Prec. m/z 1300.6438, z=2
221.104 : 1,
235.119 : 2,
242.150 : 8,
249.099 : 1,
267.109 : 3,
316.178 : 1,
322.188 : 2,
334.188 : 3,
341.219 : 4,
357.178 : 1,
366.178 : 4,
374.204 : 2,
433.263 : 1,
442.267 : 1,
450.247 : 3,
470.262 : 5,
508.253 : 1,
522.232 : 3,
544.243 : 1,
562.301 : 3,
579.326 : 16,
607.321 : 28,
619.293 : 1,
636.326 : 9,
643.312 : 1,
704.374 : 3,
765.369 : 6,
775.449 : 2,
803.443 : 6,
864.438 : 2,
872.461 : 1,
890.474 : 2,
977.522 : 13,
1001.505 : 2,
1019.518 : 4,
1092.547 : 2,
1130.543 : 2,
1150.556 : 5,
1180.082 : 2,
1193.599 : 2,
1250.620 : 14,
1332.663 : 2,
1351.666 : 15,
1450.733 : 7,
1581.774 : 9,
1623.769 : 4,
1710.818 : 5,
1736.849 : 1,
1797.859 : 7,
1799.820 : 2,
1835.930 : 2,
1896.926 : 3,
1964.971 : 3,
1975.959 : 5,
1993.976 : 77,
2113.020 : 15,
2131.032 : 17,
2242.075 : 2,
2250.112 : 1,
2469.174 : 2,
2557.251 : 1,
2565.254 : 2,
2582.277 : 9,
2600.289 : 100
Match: LQVEHPVSEMVTGTDLVEWQFR (confident)
Mods: none; Chemical formula: C116H178N30O36S; Error: -0.4 ppm; Backbone bonds with an ion: 19 of 21; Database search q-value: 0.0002; Source protein: Uncharacterized protein (SMACR_01282, A0A8S8ZXI4); Residues: 344-365; Observed mass: 2599.273 Da; Order taken from the database: L1-Q2, F21-R22
Labelled peaks: 2600.29: parent; 1993.98: y17; 607.32: b5; 2131.03: y18; 579.33: a5; 1351.67: y11; 2113.02: y18-H2O; 1250.62: y10; 977.52: y7; 636.33: y4; 1581.77: y13; 242.15: b2; 1450.73: y12; 1797.86: y15; 803.44: b7; 765.37: y5; 1710.82: y14; 1975.96: y17-H2O; 470.26: b4; 1150.56: b10; 1623.77: b15; 1019.52: b9; 366.18: internal VEH; 341.22: b3; 267.11: internal EH; 334.19: internal HPV; 450.25: y3; 1896.93: y16; 1964.97: b18; 704.37: b6; 1092.55: y8; 864.44: y6; 2242.08: y19-H2O; 1835.93: b17; 235.12: internal HP; 1130.54: y19 2+; 775.45: a7; 1193.60: y9; 890.47: b8; 1180.08: y20 2+; 322.19: y2; 1332.66: b12-H2O; 1001.51: b9-H2O; 2469.17: y21-H2O; 357.18: internal QVE; 872.46: b8-H2O; 544.24: internal PVSEM; 1736.85: b16; 249.10: internal EH-H2O; 442.27: a4; 643.31: internal PVSEMV

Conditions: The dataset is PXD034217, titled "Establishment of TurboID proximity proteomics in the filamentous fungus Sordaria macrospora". The sample was sourced from Sordaria macrospora. Sample conditions: material: mycelium; medium: Sordaria Westergaard's medium with 50 nM biotin and 40 mg/L arginine; time: 4 days growth; treatment: biotin boost 10 µM, 30 min; extract: biotin affinity purification (Strep-Tactin). The sample was digested using trypsin. The instrument used was Q Exactive HF. Note that fragments of known charge are reported as if singly charged.